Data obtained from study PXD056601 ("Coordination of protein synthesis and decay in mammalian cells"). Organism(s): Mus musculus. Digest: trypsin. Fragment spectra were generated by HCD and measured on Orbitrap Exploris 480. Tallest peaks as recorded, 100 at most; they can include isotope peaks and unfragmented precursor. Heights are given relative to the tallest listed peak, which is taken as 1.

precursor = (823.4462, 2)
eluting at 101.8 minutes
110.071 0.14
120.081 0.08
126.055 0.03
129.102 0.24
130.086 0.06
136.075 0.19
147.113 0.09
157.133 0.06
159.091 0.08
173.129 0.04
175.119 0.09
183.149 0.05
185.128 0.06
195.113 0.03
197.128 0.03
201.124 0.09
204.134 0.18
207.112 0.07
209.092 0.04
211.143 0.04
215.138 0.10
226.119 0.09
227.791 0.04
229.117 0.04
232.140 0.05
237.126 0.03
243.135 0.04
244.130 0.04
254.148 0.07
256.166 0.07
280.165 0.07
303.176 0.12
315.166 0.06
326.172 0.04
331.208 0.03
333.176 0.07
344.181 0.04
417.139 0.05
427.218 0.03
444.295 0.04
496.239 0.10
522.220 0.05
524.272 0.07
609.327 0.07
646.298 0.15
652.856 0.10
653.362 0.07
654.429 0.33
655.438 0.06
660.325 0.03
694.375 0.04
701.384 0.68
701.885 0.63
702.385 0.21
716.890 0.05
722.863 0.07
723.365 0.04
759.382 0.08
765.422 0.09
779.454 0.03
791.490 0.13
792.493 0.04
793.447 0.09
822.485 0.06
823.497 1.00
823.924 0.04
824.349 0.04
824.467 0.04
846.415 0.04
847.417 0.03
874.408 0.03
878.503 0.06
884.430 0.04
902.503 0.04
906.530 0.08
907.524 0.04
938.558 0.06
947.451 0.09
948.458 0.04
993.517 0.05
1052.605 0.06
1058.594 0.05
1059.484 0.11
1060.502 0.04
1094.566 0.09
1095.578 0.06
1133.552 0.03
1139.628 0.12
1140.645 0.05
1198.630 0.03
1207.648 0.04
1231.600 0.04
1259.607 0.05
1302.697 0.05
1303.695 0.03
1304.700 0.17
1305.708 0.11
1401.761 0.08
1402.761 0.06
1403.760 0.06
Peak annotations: 175.119 [y1], 232.140 [y2], 331.208 [y3], 444.295 [y4], 654.429 [y6], 791.490 [y7], 938.558 [y8], 1052.605 [y9], 1139.628 [y10], 1302.697 [y11], 243.135 [b2], 344.181 [b3], 326.172 [b3-H2O], 215.138 [a2], 110.071 [imm H], 120.081 [imm F], 136.075 [imm Y], 655.438 [y6 isotope], 792.493 [y7 isotope], 1303.695 [y11 isotope]
Possible identities: {"ELTYSNFHPLLVGR": 0.90}
Monoisotopic mass: 1644.8624 Da
Mass error: +9.4 ppm
Matched intensity: 19%
Bond coverage: 11 of 13
Another precursor seems to contribute: DKPPLTDIGVLYEGK/2 at m/z 822.94, with 147.113 [y1], 204.134 [y2], 244.130 [b2], 333.176 [y3], 496.239 [y4], 609.327 [y5], 878.503 [y8], 1401.761 [y13]